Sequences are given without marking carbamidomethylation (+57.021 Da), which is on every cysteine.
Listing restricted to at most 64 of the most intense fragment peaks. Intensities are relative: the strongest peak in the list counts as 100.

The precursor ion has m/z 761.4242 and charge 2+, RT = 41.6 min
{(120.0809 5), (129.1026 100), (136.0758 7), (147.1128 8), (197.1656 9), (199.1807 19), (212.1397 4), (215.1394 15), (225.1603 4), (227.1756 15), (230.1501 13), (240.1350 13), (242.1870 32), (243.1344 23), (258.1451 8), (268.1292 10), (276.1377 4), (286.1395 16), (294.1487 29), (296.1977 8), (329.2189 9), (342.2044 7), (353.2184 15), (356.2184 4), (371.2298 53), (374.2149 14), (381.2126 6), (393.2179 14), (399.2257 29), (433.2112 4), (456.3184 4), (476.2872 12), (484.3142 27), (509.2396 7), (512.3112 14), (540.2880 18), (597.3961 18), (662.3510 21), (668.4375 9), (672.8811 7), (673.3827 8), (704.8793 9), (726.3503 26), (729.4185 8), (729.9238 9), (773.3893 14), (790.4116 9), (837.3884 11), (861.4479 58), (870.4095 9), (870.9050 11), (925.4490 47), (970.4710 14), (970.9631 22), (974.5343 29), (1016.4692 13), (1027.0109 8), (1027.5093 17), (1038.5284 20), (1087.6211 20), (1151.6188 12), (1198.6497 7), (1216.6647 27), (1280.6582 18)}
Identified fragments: y(1) +K at 147.1128; y(2) +M(+15.99) at 294.1487; y(3) +V at 393.2179; y(4) +F at 540.2880; y(6) +GE at 726.3503; y(8) +AQ at 925.4490; y(9) +I at 1038.5284; y(10) +L at 1151.6188; y(11) +E at 1280.6582; y(12)^2 +K at 704.8793; b(2) +IK at 242.1870; b(3) +E at 371.2298; b(4) +L at 484.3142; b(5) +I at 597.3961; b(6) +A at 668.4375; y(1)-H2O at 129.1026; y(2)-CH4SO at 230.1501; y(2)-H2O at 276.1377; y(3)-CH4SO at 329.2189; y(4)-CH4SO at 476.2872; y(6)-CH4SO at 662.3510; y(7)-CH4SO at 790.4116; y(7)-NH3 at 837.3884; y(8)-CH4SO at 861.4479; y(9)-CH4SO at 974.5343; y(10)-CH4SO at 1087.6211; y(11)-CH4SO at 1216.6647; y(12)-CH4SO^2 at 672.8811; b(2)-NH3 at 225.1603; b(3)-H2O at 353.2184; a(4) at 456.3184; precursor-CH4SO^2 at 729.4185; int(ELI) at 356.2184; int(GEFV) at 433.2112; imm. F at 120.0809; y(12)-CH4SO^2 iso1 at 673.3827; precursor-CH4SO^2 iso1 at 729.9238
Rank 1: IKELIAQGEFVM(+15.99)K
Match confidence: very strong
Modifications: oxidation on M12
Elemental formula: C69H116N16O20S
Theoretical neutral mass: 1520.8273 Da
Precursor error: +4.3 ppm
Explained intensity: 68%
Backbone bonds with an ion: 11 of 12
Protein's organism: Homo sapiens
Observed mass: 1520.834 Da
Order taken from the database: G8-E9

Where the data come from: The sample derives from Homo sapiens. The peptides result from digestion with trypsin. The fragmentation method was HCD.